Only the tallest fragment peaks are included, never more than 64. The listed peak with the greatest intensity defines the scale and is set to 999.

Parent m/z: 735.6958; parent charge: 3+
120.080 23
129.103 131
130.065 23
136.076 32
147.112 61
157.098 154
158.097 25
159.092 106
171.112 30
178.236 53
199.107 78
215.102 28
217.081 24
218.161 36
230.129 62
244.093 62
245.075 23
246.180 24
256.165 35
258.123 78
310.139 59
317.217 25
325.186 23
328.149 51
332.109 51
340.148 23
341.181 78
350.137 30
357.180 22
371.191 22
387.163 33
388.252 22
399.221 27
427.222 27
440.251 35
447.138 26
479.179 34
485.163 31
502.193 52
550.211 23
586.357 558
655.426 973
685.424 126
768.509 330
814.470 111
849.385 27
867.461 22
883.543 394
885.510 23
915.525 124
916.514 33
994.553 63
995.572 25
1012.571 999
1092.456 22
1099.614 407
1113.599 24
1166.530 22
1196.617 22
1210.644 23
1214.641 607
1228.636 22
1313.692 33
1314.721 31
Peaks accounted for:
y1-H2O	129.103
Y immonium	136.076
y1	147.112
W immonium	159.092
a2	230.129
y2	246.180
b2	258.123
internal PTE-H2O	310.139
y3	317.217
internal PTE	328.149
internal PTAA	341.181
b3	387.163
y4	388.252
y8-NH3++	399.221
internal PTAAV	440.251
internal AEDY	479.179
b4	502.193
y6	586.357
y7	685.424
y8	814.470
b7	849.385
y9	915.525
y10-H2O	994.553
y10	1012.571
b9	1092.456
y11	1113.599
y12-H2O	1210.644
y12	1228.636
Possible identities:
1. WAEDYALQDTPTEVPTAAVK - near certain, 99%
Elemental formula: C99H149N23O34 | Monoisotopic mass: 2204.0637 Da | Precursor error: +0.8 ppm | Intensity explained: 44% | Bond coverage: 15 of 19 | Neutral mass: 2204.066 Da

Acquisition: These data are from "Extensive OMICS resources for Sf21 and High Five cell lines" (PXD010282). The study's record names Spodoptera frugiperda and Trichoplusia ni. Sample details: strain: High Five; material: cells; extract: tryptic peptides, high pH reversed-phase prefractionated; method: MaxQuant Andromeda peak list, HCD FTMS. Proteolysis was carried out with trypsin. The peak lists were processed by MaxQuant, which moves fragments of known charge to their 1+ m/z.